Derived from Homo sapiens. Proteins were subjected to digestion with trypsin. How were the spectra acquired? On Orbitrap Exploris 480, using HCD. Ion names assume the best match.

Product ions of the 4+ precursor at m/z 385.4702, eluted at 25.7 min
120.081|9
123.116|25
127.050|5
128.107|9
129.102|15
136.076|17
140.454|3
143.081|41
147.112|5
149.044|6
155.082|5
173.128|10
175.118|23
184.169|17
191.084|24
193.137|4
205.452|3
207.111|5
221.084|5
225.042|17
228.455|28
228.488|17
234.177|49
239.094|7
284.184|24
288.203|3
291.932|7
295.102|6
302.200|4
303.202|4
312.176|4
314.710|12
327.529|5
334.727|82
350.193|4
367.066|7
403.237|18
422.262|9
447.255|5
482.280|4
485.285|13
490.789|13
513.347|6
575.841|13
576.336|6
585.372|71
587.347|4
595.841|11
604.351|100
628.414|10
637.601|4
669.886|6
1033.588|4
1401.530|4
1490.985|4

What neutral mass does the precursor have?
(m/z − 1.00728) × 4 = 1537.852 Da.

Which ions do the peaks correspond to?
175.118 [y1] | 513.347 [y4] | 422.262 [y7++] | 490.789 [y8++] | 327.529 [y8+++] | 575.841 [y10++] | 604.351 [y11++] | 403.237 [y11+++] | 482.280 [y8-NH3++] | 595.841 [y11-NH3++] | 173.128 [a2]

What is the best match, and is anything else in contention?
LSMGGLHSSRPLKR
How sure: 99%
Competing matches: -

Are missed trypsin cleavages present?
Yes: after K13 (1 in all).

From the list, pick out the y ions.
y1, y4, y7, y8, y10 and y11.

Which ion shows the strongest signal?
m/z 604.351 is assigned as y11++, that is, the last 11 residues (GGLHSSRPLKR), charge 2+.